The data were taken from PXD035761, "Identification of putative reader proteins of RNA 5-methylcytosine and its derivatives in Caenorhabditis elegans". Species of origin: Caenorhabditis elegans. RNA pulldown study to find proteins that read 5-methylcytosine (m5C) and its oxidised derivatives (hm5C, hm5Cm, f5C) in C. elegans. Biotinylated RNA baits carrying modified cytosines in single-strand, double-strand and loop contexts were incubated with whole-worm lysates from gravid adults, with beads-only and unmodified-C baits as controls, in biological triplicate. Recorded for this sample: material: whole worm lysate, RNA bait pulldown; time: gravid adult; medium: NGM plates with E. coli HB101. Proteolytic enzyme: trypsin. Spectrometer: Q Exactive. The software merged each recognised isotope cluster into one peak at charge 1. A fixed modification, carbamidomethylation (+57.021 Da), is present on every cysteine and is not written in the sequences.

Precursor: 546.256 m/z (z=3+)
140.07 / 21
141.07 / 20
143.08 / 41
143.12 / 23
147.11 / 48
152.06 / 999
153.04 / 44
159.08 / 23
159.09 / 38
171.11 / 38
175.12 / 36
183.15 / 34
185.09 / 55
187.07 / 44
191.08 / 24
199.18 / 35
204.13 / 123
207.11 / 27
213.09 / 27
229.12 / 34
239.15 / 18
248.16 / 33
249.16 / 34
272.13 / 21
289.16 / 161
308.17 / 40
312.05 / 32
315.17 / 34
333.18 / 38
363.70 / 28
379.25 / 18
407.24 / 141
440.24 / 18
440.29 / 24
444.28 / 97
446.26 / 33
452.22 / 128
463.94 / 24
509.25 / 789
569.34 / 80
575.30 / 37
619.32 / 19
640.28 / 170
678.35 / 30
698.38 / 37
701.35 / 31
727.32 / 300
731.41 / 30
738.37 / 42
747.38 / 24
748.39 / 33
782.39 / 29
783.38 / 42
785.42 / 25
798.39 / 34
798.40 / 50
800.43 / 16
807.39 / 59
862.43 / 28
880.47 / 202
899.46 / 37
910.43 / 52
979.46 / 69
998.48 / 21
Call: VAVHPDYQSMGYGGR (confident)
Explained intensity: 41% | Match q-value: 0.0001 | Organism: Caenorhabditis elegans | Observed mass: 1635.746 Da | Order taken from the database: V1-A2, V3-H4, P5-D6
Fragment assignments: y1 175.12, y3 289.16, y4 452.22, y5 509.25, y6 640.28, y7 727.32, b2 171.11, b4 407.24, b6 619.32, b7 782.39, b8 910.43, y3-17 272.13, b9-18 979.46, a2 143.12, a4 379.25, internal-AVH 308.17